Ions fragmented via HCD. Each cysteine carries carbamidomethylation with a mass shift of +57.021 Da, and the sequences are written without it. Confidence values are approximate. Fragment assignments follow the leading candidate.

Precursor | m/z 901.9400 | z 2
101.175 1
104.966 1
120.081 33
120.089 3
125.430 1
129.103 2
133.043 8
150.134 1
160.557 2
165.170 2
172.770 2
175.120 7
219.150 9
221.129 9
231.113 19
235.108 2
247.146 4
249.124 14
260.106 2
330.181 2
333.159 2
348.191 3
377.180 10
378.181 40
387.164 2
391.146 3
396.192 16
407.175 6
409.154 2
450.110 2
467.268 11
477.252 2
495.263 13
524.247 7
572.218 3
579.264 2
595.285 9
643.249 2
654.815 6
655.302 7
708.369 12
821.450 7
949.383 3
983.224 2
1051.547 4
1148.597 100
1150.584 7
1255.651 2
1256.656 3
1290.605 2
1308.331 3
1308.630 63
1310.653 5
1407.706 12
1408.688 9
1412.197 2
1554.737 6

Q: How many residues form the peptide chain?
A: 15 amino acid residues.

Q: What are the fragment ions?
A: 120.081 (F immonium); 133.043 (C(cam) immonium); 175.120 (y1); 219.150 (internal FV-28); 221.129 (a2); 231.113 (b2-18); 235.108 (internal FS); 247.146 (internal FV); 249.124 (b2); 260.106 (internal VC); 330.181 (internal TFV-18); 348.191 (internal TFV); 377.180 (y3); 378.181 (b3-18); 396.192 (b3); 407.175 (internal FVC); 467.268 (a4); 477.252 (b4-18); 495.263 (b4); 524.247 (y4); 595.285 (y5); 654.815 (y11^2+); 708.369 (y6); 821.450 (y7); 1051.547 (y9); 1148.597 (y10); 1290.605 (y11-18); 1308.630 (y11); 1407.706 (y12); 1408.688 (b12-18)

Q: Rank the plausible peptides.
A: FTFVCPTEIIAFSN(+0.98)R
How sure: 0.99

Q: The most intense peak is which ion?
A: At m/z 1148.597: y10, corresponding to the last 10 residues (PTEIIAFSNR), charge 1+.

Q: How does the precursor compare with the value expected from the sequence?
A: We calculate m/z 901.9427, so the error is -3.0 ppm.

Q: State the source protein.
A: Peroxiredoxin-2 (PRDX2, P32119), residues 47 to 61.

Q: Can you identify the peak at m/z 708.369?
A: The ion observed at m/z 708.369 is y6. It represents the last 6 residues (IAFSNR), charge 1+.